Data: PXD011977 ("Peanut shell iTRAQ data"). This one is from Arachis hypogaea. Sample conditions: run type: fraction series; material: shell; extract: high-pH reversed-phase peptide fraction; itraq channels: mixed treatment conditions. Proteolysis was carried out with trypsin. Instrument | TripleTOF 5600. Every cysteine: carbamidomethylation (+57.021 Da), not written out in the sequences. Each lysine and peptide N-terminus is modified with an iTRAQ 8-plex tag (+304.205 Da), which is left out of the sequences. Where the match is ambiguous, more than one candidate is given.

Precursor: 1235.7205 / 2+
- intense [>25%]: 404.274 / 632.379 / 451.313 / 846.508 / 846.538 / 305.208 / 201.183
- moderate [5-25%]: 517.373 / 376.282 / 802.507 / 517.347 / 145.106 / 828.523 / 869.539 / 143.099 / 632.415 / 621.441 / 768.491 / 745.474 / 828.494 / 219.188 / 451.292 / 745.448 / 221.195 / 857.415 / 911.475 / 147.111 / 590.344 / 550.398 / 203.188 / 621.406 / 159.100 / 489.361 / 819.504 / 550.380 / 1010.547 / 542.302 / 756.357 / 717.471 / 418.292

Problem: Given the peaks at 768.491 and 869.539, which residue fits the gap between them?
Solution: Taking the difference yields 101.048, in agreement with threonine (T), residue mass 101.048.

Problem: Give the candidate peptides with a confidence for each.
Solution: VIDLTPNASSLWTFAVK
Probability correct: 0.99
Not ruled out: none found

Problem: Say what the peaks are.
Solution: y1 at 451.313, y2 at 550.380, y4 at 768.491, y5 at 869.539, b1 at 404.274, b2 at 517.373, b4 at 745.474, b5 at 846.538, b5-H2O at 828.523, a1 at 376.282, a2 at 489.361

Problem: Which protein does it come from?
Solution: Enoyl reductase (ER) domain-containing protein (Ahy_B03g067317, A0A445A6F4), residues 257 to 273.